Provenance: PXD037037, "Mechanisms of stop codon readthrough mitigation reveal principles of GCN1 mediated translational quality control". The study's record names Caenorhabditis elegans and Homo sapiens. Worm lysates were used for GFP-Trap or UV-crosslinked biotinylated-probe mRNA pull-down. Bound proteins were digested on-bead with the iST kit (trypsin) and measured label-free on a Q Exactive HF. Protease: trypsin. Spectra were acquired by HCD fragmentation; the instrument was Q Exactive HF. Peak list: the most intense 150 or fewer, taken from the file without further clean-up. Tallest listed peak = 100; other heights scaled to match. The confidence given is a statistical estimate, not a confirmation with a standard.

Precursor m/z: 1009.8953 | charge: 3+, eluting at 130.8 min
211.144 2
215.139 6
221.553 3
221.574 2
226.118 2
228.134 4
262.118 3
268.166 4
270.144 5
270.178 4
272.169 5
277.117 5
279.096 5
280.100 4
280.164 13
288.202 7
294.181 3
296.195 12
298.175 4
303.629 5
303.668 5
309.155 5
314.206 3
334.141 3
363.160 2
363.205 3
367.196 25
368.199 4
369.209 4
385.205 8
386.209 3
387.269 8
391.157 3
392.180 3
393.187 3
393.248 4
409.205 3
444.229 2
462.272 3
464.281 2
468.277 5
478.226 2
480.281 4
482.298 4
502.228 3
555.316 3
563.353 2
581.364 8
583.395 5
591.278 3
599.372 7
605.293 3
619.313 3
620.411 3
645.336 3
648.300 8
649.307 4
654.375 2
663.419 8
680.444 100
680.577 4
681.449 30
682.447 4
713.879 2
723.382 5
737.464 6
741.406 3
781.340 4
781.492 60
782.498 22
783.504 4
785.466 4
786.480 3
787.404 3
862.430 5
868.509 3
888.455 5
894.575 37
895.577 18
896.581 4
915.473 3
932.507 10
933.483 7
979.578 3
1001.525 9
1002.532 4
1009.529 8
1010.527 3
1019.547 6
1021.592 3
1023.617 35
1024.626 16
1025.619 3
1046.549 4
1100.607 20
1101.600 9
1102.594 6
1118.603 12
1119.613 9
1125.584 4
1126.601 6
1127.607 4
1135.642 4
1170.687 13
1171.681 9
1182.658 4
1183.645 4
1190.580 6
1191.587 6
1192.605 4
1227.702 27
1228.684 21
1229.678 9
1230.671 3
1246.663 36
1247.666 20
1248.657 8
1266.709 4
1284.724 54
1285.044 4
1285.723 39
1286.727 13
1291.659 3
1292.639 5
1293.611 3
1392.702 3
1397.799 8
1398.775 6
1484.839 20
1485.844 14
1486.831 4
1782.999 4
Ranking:
* VTLATLK(+58.01)M(+15.99)SVQPTVSLGGFEITPPVVLR (moderate, 75%)
Measured neutral mass: 3026.664 Da
Assigned peaks:
215.139: int(TL)
226.118: int(QP)
228.134: int(VQ)
262.118: int(GGF)
277.117: int(FE)
280.164: int(PTV-H2O)
288.202: y2
294.181: int(PPV)
296.195: b3-H2O
298.175: int(PTV)
314.206: b3
334.141: int(K(+58.01)M(+15.99))
385.205: int(PTVS)
386.209: int(PTVS) 13C
387.269: y3
391.157: int(GGFE)
393.248: b7(2+)
468.277: b5-H2O
581.364: b6-H2O
583.395: y5
599.372: b6
663.419: y6-NH3
680.444: y6
681.449: y6 13C
682.447: y6 13C2
713.879: b13-H2O(2+)
781.492: y7
782.498: y7 13C
783.504: y7 13C2
785.466: b7
868.509: b8-CH4SO
894.575: y8
895.577: y8 13C
896.581: y8 13C2
915.473: b8-NH3
932.507: b8
1001.525: b9-H2O
1002.532: b9-H2O 13C
1019.547: b9
1023.617: y9
1024.626: y9 13C
1100.607: b10-H2O
1118.603: b10
1119.613: b10 13C
1170.687: y10
1171.681: y10 13C
1227.702: y11
1246.663: b11
1247.666: b11 13C
1266.709: y12-H2O
1284.724: y12
1285.723: y12 13C
1286.727: y12 13C2
1397.799: y13
1484.839: y14
1485.844: y14 13C